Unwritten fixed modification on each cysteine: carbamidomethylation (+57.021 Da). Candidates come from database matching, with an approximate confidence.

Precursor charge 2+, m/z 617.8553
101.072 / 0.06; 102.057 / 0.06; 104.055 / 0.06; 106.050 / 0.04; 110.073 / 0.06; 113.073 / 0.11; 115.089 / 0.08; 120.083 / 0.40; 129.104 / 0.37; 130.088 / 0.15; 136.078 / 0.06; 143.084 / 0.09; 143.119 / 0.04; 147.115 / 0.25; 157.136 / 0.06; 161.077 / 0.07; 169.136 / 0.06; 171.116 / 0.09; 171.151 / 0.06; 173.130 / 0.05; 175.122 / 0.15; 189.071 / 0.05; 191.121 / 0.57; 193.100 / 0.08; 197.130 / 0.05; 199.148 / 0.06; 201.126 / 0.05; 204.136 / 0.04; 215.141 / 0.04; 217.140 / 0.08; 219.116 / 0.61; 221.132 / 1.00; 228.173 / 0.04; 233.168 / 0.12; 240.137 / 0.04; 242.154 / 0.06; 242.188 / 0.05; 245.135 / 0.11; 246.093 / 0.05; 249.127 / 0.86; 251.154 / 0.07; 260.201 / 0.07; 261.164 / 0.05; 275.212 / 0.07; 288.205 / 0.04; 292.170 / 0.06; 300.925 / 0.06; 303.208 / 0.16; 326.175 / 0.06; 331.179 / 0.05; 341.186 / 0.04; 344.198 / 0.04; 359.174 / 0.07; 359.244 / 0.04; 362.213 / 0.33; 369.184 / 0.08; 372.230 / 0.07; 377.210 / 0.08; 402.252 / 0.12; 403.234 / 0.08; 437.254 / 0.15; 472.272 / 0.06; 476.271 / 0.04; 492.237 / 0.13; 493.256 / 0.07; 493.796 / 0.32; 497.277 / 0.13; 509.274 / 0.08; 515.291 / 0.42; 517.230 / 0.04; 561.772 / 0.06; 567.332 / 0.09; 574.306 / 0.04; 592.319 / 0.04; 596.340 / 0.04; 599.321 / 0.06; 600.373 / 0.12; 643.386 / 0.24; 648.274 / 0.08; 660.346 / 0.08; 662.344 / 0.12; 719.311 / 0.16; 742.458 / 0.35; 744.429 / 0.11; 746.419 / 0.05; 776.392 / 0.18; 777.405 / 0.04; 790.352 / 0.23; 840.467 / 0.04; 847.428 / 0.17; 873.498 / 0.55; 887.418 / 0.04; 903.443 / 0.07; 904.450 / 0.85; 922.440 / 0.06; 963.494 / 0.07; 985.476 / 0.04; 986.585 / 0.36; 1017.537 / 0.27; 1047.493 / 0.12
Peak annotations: 147.115: y1, 303.208: y3, 515.291: y5, 643.386: y6, 742.458: y7, 873.498: y8, 437.254: y8++, 986.585: y9, 493.796: y9++, 567.332: y10++, 249.127: b2, 362.213: b3, 493.256: b4, 129.104: y1-H2O, 130.088: y1-NH3, 228.173: y2-H2O, 497.277: y5-H2O, 344.198: b3-H2O, 221.132: a2, 217.140: IM-CO internal, 233.168: FI-CO internal, 245.135: IM internal, 261.164: FI internal, 341.186: KPD internal, 369.184: PDGV internal, 104.055: immonium M, 120.083: immonium F
Assignment: TFIMVKPDGVK
Reliability: 0.99
Precursor mass error: +13.7 ppm; Bond coverage: 8 of 10; From protein: Nucleoside diphosphate kinase (ndk, A0A2X0RLA0); Measured neutral mass: 1233.696 Da; Order not fixed by the main ion series: P7-D8, G9-V10
Apparently also in the isolation window: AFIGANGIDTEK/2 at m/z 618.33, with 219.116: b2, 377.210: y3, 492.237: y4, 574.306: b6, 662.344: y6, 776.392: y7, 847.428: y8, 904.450: y9, 1017.537: y10

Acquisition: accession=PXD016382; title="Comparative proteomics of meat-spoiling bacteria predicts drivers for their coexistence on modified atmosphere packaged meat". Sample conditions: material: bacterial cells; medium: meat simulation medium; time: exponential growth phase. The digesting enzyme was trypsin. Fragmentation was carried out by HCD, with Q Exactive HF-X as the instrument.